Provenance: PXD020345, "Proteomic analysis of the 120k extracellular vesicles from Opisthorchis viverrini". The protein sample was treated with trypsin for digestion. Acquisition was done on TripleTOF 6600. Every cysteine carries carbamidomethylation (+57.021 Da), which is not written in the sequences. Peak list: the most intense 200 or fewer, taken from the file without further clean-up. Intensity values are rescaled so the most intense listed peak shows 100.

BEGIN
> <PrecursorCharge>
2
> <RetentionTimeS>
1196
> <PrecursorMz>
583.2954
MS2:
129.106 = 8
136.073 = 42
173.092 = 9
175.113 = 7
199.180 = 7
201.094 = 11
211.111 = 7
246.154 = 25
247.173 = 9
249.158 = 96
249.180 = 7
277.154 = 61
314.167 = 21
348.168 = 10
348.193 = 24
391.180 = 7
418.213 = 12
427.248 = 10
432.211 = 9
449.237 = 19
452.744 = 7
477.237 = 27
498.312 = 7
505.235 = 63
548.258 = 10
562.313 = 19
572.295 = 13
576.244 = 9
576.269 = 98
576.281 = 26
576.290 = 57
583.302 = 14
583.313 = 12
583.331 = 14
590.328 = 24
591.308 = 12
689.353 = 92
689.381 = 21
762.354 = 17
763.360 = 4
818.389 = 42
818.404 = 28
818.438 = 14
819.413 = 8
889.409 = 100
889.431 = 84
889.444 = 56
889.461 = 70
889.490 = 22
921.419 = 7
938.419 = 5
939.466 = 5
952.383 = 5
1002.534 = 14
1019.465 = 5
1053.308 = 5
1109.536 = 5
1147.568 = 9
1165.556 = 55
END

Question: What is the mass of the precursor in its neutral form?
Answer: By the relation M = (m/z − 1.00728) × 2, M is 1164.576 Da.

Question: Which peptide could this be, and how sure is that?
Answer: YLAEIASGDAR (prob. 0.99)

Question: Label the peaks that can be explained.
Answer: 136.073 is imm Y, 175.113 is y_1, 246.154 is y_2, 249.158 is a_2, 277.154 is b_2, 314.167 is internal LAE, 348.193 is b_3, 418.213 is y_4, 449.237 is a_4, 477.237 is b_4, 505.235 is y_5, 572.295 is b_5-H2O, 576.269 is y_6, 583.302 is precursor²⁺, 590.328 is b_5, 689.353 is y_7, 818.404 is y_8, 819.413 is y_8 M+1, 889.444 is y_9, 1002.534 is y_10

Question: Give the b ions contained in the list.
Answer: b2, b3, b4 and b5.

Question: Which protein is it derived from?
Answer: 14-3-3 domain-containing protein (T265_12520, A0A075ACY5), residues 207 to 217 (other genes whose proteins hold it: 1).

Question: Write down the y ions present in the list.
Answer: y1, y2, y4, y5, y6, y7, y8, y9 and y10.